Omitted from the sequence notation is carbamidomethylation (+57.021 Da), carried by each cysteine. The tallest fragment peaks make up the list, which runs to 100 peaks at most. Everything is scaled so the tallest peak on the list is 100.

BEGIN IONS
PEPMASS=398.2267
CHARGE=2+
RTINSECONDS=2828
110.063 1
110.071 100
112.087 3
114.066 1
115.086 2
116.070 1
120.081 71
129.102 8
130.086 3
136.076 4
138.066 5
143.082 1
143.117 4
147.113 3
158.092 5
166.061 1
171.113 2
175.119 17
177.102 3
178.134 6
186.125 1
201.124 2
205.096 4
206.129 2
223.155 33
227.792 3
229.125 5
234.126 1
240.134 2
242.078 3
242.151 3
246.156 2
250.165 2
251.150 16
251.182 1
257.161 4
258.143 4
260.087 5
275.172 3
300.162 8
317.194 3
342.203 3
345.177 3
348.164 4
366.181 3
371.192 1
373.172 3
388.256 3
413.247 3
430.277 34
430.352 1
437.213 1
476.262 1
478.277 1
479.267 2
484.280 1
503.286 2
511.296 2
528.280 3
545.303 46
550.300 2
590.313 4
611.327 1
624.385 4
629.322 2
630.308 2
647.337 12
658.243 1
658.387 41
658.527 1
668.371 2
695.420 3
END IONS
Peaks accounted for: 175.119 is y1; 246.156 is y2; 317.194 is y3; 430.277 is y4; 545.303 is y5; 658.387 is y6; 251.150 is b2; 366.181 is b3; 240.134 is b4^2; 550.300 is b5; 158.092 is y1-NH3; 413.247 is y4-NH3; 528.280 is y5-NH3; 348.164 is b3-H2O; 223.155 is a2; 115.086 is int AA-CO; 143.082 is int AA; 342.203 is int LDL; 371.192 is int DLAA; 110.071 is imm H; 112.087 is imm R-NH3
Assignment: HLDLAAR, probability 0.99
Modifications: none
Elemental formula: C34H58N12O10
Calculated mass: 794.4399 Da
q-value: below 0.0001
From protein: Mitochondrial inner membrane protein OXA1L (Oxa1l, Q8BGA9)
Location: 383-389
Order not shown by the fragments: none

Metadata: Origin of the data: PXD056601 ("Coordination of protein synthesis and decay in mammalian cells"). Sample: Mus musculus. The proteins underwent trypsin digestion. The fragmentation method was HCD, and the measurements were made on Orbitrap Exploris 480.